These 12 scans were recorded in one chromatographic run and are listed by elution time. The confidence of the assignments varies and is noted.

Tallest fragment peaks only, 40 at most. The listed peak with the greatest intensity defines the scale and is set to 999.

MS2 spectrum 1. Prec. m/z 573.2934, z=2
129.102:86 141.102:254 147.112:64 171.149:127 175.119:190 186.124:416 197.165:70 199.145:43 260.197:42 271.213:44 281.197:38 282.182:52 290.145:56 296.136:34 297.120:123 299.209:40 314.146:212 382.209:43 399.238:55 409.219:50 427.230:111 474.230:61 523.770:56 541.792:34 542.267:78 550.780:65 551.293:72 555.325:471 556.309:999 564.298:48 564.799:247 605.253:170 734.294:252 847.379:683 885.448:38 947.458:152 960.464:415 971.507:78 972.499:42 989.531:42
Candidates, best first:
1. [+57.0215]-KLLEGEEDR (low, 45%)
2. K[+57.0215]LLEGEEDR (low, 40%)
These differ only in where the modification sits.
Ions assigned (first sequence): {"847.379": "y7", "186.124": "b1", "960.464": "y8", "734.294": "y6", "175.119": "y1", "605.253": "y5", "290.145": "y2", "282.182": "b2-NH3", "271.213": "a2", "299.209": "b2", "281.197": "b2-H2O"}

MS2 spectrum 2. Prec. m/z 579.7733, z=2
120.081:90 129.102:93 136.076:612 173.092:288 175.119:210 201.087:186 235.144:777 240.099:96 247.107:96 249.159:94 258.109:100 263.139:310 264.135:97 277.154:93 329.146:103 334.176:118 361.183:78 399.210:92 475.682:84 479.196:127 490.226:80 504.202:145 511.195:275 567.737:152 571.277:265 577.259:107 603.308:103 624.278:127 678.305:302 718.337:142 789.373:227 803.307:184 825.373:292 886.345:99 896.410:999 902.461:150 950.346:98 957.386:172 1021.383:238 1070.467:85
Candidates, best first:
1. YVAFTSEGER (very high, 99%)
Mods: none
Ions assigned: {"896.410": "y8", "235.144": "a2", "136.076": "imm(Y)", "263.139": "b2", "678.305": "y6", "825.373": "y7", "175.119": "y1", "334.176": "b3", "577.259": "y5", "120.081": "imm(F)", "490.226": "y4", "361.183": "y3"}

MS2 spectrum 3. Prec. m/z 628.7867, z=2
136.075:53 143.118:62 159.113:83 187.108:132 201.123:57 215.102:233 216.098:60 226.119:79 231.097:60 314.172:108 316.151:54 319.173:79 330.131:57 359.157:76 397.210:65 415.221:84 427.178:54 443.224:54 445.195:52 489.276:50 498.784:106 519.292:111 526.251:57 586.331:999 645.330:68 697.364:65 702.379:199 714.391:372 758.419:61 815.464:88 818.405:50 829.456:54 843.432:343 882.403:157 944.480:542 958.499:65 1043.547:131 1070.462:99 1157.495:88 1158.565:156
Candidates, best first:
1. VSGMSEM[+15.9949]PGAFK (high, 85%)
Mods: oxidation on M7
Ions assigned: {"882.403": "y8", "187.108": "b2", "519.292": "y5", "1070.462": "y10", "1157.495": "y11", "159.113": "a2", "226.119": "b3-H2O", "818.405": "y8-CH4SO"}

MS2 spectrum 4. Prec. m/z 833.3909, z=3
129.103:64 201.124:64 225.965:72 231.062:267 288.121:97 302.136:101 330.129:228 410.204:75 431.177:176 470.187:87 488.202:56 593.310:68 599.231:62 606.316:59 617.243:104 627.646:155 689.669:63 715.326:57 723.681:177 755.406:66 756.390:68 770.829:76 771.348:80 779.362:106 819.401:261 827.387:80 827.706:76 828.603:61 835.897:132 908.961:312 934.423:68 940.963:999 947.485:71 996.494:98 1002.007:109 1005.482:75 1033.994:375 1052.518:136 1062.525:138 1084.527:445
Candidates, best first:
1. DDVTGEPLIQHDDDKPEALM[+15.9949]SR at M+1 (very high, 99%)
Mods: oxidation on M20
Ions assigned: {"940.963": "y16²⁺", "1084.527": "y19²⁺", "1033.994": "y18²⁺", "908.961": "y16-CH4SO²⁺", "231.062": "b2", "819.401": "y7", "330.129": "b3", "431.177": "b4", "1062.525": "y9", "1052.518": "y19-CH4SO²⁺", "835.897": "y14²⁺", "779.362": "y13²⁺", "617.243": "b6", "302.136": "a3", "996.494": "y17-H2O²⁺", "288.121": "internal-TGE", "470.187": "b5-H2O", "827.387": "b8", "770.829": "y13-NH3²⁺", "1005.482": "y17²⁺", "410.204": "y7²⁺", "947.485": "y8", "593.310": "y5", "755.406": "y7-CH4SO", "201.124": "internal-VT", "599.231": "b6-H2O", "715.326": "y12²⁺", "488.202": "b5"}

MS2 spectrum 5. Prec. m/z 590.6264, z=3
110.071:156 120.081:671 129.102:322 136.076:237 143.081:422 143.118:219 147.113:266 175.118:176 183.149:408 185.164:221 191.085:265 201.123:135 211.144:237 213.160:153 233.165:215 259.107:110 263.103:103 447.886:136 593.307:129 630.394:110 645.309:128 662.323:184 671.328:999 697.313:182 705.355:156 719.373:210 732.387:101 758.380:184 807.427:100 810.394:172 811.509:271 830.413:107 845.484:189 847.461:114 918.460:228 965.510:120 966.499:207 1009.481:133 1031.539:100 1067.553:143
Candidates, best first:
1. SMPLPGGDGTVLMETHK (moderate, 80%)
Ions assigned: {"671.328": "y13²⁺", "129.102": "y1-H2O", "147.113": "y1", "191.085": "a2", "662.323": "y13-H2O²⁺", "758.380": "y6", "110.071": "imm(H)", "645.309": "y5"}

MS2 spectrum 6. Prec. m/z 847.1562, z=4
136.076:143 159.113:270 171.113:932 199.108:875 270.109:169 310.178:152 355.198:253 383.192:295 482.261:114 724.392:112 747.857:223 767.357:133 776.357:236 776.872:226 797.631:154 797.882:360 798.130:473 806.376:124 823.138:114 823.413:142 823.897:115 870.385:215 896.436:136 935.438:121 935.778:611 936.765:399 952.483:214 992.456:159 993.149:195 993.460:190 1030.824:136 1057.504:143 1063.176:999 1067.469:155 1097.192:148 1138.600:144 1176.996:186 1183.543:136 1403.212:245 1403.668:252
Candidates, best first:
1. PTPDGIPGPHHQC[+57.0215]SIHLNC[+57.0215]ESVEVLETAYK (high, 90%)
Mods: carbamidomethylation on C13 and carbamidomethylation on C19
Ions assigned: {"1063.176": "y28³⁺", "171.113": "a2", "199.108": "b2", "935.778": "y24³⁺", "797.882": "b15²⁺", "383.192": "internal-PDGI", "270.109": "internal-PDG", "797.631": "y28⁴⁺", "310.178": "y2", "1138.600": "y10", "136.076": "imm(Y)", "1030.824": "y27³⁺", "896.436": "y15²⁺", "806.376": "y20³⁺", "482.261": "y4", "724.392": "y6"}

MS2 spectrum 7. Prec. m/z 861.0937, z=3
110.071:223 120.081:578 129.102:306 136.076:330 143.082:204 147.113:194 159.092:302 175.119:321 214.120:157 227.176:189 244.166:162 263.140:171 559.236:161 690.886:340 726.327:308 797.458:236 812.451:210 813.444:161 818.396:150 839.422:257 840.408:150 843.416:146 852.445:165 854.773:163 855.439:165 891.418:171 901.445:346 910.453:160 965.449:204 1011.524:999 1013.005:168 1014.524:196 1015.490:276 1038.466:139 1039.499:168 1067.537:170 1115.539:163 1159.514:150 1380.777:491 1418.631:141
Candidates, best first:
1. AAASEEPDADGSVPFGHLQGTVVGLR at M+1 (low, 60%)
Ions assigned: {"1011.524": "y20²⁺", "120.081": "imm(F)", "1380.777": "y13", "690.886": "y13²⁺", "175.119": "y1", "110.071": "imm(H)", "812.451": "y16²⁺", "143.082": "b2", "1067.537": "y21-NH3²⁺", "559.236": "b6", "214.120": "b3"}

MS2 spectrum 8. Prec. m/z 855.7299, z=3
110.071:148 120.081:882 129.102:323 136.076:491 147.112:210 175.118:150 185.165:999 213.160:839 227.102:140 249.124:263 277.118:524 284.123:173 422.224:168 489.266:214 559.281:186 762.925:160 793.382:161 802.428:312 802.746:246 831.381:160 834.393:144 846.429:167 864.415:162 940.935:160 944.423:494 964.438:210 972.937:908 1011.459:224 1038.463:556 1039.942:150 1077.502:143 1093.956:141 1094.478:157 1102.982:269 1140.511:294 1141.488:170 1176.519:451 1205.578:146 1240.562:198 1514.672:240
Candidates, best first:
1. VLFEMGPEFSSTVEM[+15.9949]ASFHSTSK at M+1 (very high, 99%)
Mods: oxidation on M15
Ions assigned: {"185.165": "a2", "972.937": "y18²⁺", "120.081": "imm(F)", "213.160": "b2", "1038.463": "y19²⁺", "277.118": "internal-FE", "944.423": "y17²⁺", "1176.519": "y21²⁺", "129.102": "y1-H2O", "1140.511": "y10", "1102.982": "y20²⁺", "249.124": "internal-FE-CO", "1514.672": "y14", "1011.459": "y9", "489.266": "b4", "147.112": "y1", "964.438": "y18-NH3²⁺", "559.281": "y5", "284.123": "internal-GPE", "422.224": "y4", "864.415": "y8", "793.382": "y7", "940.935": "y18-CH4SO²⁺", "831.381": "y15²⁺", "1094.478": "y20-NH3²⁺", "110.071": "imm(H)", "1093.956": "y20-H2O²⁺", "227.102": "internal-PE"}

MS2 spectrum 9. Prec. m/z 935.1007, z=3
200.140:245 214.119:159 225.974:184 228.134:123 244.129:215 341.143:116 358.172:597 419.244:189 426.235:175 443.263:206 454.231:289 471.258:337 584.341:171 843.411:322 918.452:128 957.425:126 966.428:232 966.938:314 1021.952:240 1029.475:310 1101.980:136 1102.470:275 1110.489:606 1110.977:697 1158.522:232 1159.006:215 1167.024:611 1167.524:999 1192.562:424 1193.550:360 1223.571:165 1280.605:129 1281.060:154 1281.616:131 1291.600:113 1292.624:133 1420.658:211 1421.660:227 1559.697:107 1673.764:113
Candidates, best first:
1. SGVNILC[+57.0215]QGTTN[+0.9840]HEVYADFNYPFR (moderate, 80%)
Ions assigned: {"1167.524": "y19²⁺ 13C", "1167.024": "y19²⁺", "1110.489": "y18²⁺", "358.172": "b4", "1192.562": "y9", "471.258": "b5", "843.411": "y6", "966.938": "y16²⁺ 13C", "1029.475": "y8", "454.231": "b5-NH3", "1102.470": "b20-H2O²⁺", "200.140": "internal-NI-CO", "1021.952": "y17-NH3²⁺", "966.428": "y16²⁺", "1158.522": "y19-NH3²⁺", "1421.660": "y11 13C", "244.129": "b3", "1420.658": "y11", "443.263": "a5", "419.244": "y3", "584.341": "b6", "1223.571": "y20²⁺", "214.119": "internal-VN", "1101.980": "y18-NH3²⁺", "1280.605": "y21²⁺", "957.425": "y16-H2O²⁺", "228.134": "internal-NI", "341.143": "b4-NH3", "1291.600": "y10"}

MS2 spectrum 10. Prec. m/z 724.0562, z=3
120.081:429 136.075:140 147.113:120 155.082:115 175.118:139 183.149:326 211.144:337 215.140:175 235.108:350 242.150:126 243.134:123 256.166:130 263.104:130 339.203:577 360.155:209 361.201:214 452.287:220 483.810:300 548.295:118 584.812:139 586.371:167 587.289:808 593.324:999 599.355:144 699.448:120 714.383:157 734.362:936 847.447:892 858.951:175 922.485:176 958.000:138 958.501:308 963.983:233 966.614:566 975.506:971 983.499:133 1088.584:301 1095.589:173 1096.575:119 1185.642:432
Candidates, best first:
1. AALAQSVLAEVPNQLVSYFK plus a sodium ion in place of a proton (+21.982 Da), site not determined (very low, 30%)
Ions assigned: {"120.081": "imm(F)", "958.501": "b10-H2O", "922.485": "y16²⁺", "1095.589": "y9", "136.075": "imm(Y)", "958.000": "y17²⁺", "256.166": "b3", "147.113": "y1", "548.295": "y9²⁺"}

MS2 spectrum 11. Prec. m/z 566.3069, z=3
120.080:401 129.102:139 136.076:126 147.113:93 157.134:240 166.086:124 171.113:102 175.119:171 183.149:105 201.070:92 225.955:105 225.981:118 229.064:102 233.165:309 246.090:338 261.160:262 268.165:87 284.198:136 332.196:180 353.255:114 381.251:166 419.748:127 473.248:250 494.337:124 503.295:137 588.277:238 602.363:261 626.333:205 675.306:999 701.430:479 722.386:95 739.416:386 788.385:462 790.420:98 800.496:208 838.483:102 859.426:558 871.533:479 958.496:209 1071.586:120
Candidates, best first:
1. MNPLGLIVALSDSGT[-18.0106]AR (low, 55%)
2. MNPLGLIVALSDS[-18.0106]GTAR (very low, 30%)
These differ only in where the modification sits.
Ions assigned (first sequence): {"675.306": "y7", "859.426": "y9", "788.385": "y8", "739.416": "b7", "246.090": "b2", "473.248": "y5", "588.277": "y6", "958.496": "y10", "626.333": "b6", "175.119": "y1", "381.251": "internal-PLGL", "284.198": "internal-LGL", "494.337": "internal-PLGLI", "1071.586": "y11", "838.483": "b8", "229.064": "b2-NH3", "171.113": "internal-LG", "722.386": "b7-NH3", "268.165": "internal-PLG"}

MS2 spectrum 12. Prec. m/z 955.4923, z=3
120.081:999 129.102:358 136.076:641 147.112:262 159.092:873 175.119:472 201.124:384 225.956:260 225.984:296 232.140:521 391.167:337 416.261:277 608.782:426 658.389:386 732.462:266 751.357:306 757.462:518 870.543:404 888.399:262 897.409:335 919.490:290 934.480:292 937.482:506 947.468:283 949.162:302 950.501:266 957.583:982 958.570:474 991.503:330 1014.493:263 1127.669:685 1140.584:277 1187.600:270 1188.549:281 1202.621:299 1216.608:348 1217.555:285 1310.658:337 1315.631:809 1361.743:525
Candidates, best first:
1. LQGTHYSVQSDVWSM[+15.9949]GLSLVELAIGR at M+2 (high, 90%)
Mods: oxidation on M15
Ions assigned: {"957.583": "y9", "159.092": "imm(W)", "1315.631": "b12", "1127.669": "y11", "136.076": "imm(Y)", "1361.743": "y13", "232.140": "y2", "757.462": "y7", "175.119": "y1", "608.782": "b11²⁺", "870.543": "y8", "658.389": "y6", "201.124": "internal-LS", "751.357": "b13²⁺", "416.261": "y4", "1014.493": "b9", "888.399": "b16-NH3²⁺"}

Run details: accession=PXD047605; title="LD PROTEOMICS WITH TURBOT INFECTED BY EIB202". The sample was obtained from Scophthalmus maximus. Sample conditions: material: liver lipid droplets; time: 48 hours post-injection; treatment: PBS injection (control). Cleavage enzyme: trypsin. The instrument was Q Exactive HF, and the fragmentation method was HCD.